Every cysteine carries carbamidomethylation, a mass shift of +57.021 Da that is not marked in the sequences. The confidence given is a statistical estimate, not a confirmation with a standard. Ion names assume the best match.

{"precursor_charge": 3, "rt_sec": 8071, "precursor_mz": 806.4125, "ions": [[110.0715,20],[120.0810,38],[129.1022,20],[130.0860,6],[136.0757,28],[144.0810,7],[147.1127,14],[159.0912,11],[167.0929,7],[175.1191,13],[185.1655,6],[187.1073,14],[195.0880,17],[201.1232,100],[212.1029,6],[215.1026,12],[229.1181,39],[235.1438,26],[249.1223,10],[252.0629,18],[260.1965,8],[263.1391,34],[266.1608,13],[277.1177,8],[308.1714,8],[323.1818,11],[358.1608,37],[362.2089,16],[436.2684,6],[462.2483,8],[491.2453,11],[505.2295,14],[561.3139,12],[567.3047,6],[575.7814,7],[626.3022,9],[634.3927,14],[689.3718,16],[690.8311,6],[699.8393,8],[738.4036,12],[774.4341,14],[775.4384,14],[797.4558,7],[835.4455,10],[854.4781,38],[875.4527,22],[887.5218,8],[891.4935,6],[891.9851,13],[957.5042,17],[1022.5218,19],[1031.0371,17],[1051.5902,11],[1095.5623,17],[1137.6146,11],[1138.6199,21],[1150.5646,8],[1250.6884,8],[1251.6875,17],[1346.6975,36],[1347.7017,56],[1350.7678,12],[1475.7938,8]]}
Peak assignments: 110.0715: imm. H, 120.0810: imm. F, 159.0912: imm. W, 175.1191: y(1), 201.1232: a(2), 229.1181: b(2), 308.1714: internal IGH, 323.1818: internal GHK, 358.1608: b(3), 436.2684: internal IGHK, 462.2483: y(3), 505.2295: b(4), 561.3139: y(4), 689.3718: y(5), 875.4527: y(6), 1022.5218: y(7), 1150.5646: b(10)-H2O, 1346.6975: y(10), 1347.7017: y(10) isotope
Candidate: DIEFMIGHKPNIFWQVTWR
ID confidence: 0.99
Could also be: -
Mods: none
Formula: C115H165N29O27S
Precursor mass error: +0.3 ppm
Cleavages seen: 10 of 18
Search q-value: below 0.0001
Residues the ladder does not order: D1-I2, M5-K9, P10-I12, T17-W18

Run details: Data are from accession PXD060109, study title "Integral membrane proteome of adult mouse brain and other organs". The analysed material came from Mus musculus. Experimental condition: genotype: wild type; material: kidney; extract: integral membrane fraction (carbonate-extracted); time: adult. Protease used: trypsin.